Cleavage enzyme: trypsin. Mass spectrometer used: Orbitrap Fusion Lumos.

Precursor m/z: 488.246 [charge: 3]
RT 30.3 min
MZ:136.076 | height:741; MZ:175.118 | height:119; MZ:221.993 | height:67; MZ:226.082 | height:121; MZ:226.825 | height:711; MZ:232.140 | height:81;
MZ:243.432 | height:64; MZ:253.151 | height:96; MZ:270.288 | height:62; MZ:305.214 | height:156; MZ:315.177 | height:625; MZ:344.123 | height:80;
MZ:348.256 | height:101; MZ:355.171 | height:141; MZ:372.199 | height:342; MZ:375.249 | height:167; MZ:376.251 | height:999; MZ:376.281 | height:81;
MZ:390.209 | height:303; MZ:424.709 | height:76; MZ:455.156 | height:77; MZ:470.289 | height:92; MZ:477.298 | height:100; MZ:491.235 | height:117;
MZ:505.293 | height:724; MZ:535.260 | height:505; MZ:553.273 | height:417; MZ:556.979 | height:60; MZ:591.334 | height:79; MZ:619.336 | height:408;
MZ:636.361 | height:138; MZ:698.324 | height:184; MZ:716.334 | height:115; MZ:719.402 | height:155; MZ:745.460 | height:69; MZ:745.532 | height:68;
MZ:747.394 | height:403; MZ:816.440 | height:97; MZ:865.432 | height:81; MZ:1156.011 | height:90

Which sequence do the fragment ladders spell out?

With m/z 488.246 and charge 3+, the precursor has a neutral mass of 1461.716 Da.

The y series goes from the C-terminus, and its starting value is water plus a proton (19.018):
y1 175.118: +156.100 = R
y2 232.140: +57.022 = G
y4 390.209: +158.069 = a mass that would fit A + S, or G + T
y5 553.273: +163.064 = Y
y6 716.334: +163.061 = Y
Spacing between the final y ion and MH+: 746.39 = a stretch that the mass alone does not identify

Stepping through the b ions from the N-terminus, beginning from a proton (1.007):
b1 376.251: +375.244 = A with the terminal +304.21
b2 505.293: +129.042 = E
b3 619.336: +114.043 = N
b4 747.394: +128.058 = Q

Putting the steps together: [TMTpro]-AENQYY<158.069>GR. This is not a full sequence.

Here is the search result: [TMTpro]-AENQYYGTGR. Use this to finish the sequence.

158.069 = GT (calculated 158.069)
Whole peptide: calculated 1461.717 Da, measured 1461.716.

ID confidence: 99%
Fragment annotation: y1 = 175.118, y2 = 232.140, y4 = 390.209, y5 = 553.273, y6 = 716.334, b1 = 376.251, b2 = 505.293, b3 = 619.336, b4 = 747.394, y3-H2O = 315.177, y4-H2O = 372.199, y5-H2O = 535.260, y6-H2O = 698.324, a1 = 348.256, a2 = 477.298, a4 = 719.402, Y immonium = 136.076, cleaved tag = 305.214